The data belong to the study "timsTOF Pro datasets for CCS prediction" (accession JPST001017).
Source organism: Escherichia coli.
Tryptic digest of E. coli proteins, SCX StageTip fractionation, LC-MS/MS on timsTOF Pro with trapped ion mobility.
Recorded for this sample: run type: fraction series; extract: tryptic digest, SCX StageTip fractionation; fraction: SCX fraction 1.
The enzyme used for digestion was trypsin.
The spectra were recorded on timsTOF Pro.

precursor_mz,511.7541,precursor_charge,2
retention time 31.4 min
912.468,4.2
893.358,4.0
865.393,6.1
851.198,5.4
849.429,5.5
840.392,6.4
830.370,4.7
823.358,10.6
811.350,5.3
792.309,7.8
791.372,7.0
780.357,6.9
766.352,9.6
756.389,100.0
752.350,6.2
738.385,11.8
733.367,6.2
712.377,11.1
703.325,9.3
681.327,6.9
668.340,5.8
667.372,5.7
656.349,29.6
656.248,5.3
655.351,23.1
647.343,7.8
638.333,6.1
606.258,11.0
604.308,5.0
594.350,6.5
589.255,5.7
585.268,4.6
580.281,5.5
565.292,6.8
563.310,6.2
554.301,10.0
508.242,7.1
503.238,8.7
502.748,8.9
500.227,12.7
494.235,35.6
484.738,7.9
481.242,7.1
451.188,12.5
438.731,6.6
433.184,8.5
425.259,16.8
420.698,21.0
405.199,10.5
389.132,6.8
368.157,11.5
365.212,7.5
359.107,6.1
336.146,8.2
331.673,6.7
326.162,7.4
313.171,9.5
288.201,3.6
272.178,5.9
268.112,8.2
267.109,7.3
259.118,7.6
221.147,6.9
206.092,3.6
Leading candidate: EHTTEHLR
Match probability: 0.99
Calculated monoisotopic mass: 1021.4941 Da; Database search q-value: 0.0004; Protein: Uncharacterized protein YqjD (yqjD, P64583); Protein positions: 4-11; Species: Escherichia coli; Measured neutral mass: 1021.494 Da; Order not fixed by the main ion series: E1-H2, L7-R8
Explained peaks:
912.468,4.2 ?
893.358,4.0 ?
865.393,6.1 ?
851.198,5.4 ?
849.429,5.5 ?
840.392,6.4 ?
830.370,4.7 b(7)-H2O
823.358,10.6 ?
811.350,5.3 ?
792.309,7.8 ?
791.372,7.0 ?
780.357,6.9 ?
766.352,9.6 ?
756.389,100.0 y(6)
752.350,6.2 ?
738.385,11.8 y(6)-H2O
733.367,6.2 ?
712.377,11.1 ?
703.325,9.3 ?
681.327,6.9 ?
668.340,5.8 ?
667.372,5.7 ?
656.349,29.6 ?
656.248,5.3 ?
655.351,23.1 y(5)
647.343,7.8 ?
638.333,6.1 y(5)-NH3
606.258,11.0 ?
604.308,5.0 ?
594.350,6.5 ?
589.255,5.7 ?
585.268,4.6 ?
580.281,5.5 ?
565.292,6.8 ?
563.310,6.2 ?
554.301,10.0 y(4)
508.242,7.1 ?
503.238,8.7 p-NH3(2+)
502.748,8.9 p-H2O(2+)
500.227,12.7 ?
494.235,35.6 ?
484.738,7.9 ?
481.242,7.1 internal-TEHL
451.188,12.5 b(4)-H2O
438.731,6.6 ?
433.184,8.5 ?
425.259,16.8 y(3)
420.698,21.0 ?
405.199,10.5 ?
389.132,6.8 ?
368.157,11.5 b(3)
365.212,7.5 ?
359.107,6.1 ?
336.146,8.2 ?
331.673,6.7 ?
326.162,7.4 ?
313.171,9.5 ?
288.201,3.6 y(2)
272.178,5.9 ?
268.112,8.2 ?
267.109,7.3 b(2)
259.118,7.6 ?
221.147,6.9 ?
206.092,3.6 ?